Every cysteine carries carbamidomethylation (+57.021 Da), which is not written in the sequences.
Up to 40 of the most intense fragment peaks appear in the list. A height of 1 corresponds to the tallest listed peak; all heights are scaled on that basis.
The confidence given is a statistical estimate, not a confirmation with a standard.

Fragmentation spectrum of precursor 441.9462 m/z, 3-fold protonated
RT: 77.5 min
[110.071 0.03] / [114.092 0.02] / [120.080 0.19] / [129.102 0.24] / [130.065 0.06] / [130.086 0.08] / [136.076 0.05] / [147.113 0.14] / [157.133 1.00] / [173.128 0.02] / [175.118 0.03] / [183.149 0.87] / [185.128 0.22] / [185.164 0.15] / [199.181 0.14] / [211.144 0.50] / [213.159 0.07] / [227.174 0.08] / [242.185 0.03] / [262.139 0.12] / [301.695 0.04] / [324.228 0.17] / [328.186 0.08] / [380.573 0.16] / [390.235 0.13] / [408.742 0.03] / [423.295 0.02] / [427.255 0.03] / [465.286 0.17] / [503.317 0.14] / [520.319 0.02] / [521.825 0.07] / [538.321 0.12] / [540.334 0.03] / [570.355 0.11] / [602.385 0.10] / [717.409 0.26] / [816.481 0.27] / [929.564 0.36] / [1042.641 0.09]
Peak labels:
a(2) 157.133
int. IP-CO 183.149
int. IP 211.144
y(8) 929.564
y(7) 816.481
y(6) 717.409
y(1)-H2O 129.102
b(2) 185.128
int. IPI 324.228
y(8)++ 465.286
y(10)+++ 380.573
int. LV-CO 185.164
y(4) 503.317
y(1) 147.113
int. IL-CO 199.181
y(3) 390.235
int. PILVD 538.321
y(2) 262.139
y(10)++ 570.355
y(5) 602.385
y(9) 1042.641
int. IL 227.174
y(1)-NH3 130.086
int. LVD 328.186
y(9)++ 521.825
int. LV 213.159
y(5)++ 301.695
int. LVDV 427.255
int. LK 242.185
y(7)++ 408.742
int. PILV 423.295
Top candidate: AIPILVDVLKDK
Chance of being right: 99%
Modified residues: none | Monoisotopic mass: 1322.8173 Da | Error: -0.4 ppm | Matched intensity: 93% | Bonds covered: 10 of 11 | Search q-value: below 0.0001 | Source protein: Deoxyhypusine hydroxylase (116415676, A0A7M7QZK5)

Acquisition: The analysed material came from Nasonia vitripennis. The protease used was trypsin. Recorded on Q Exactive HF.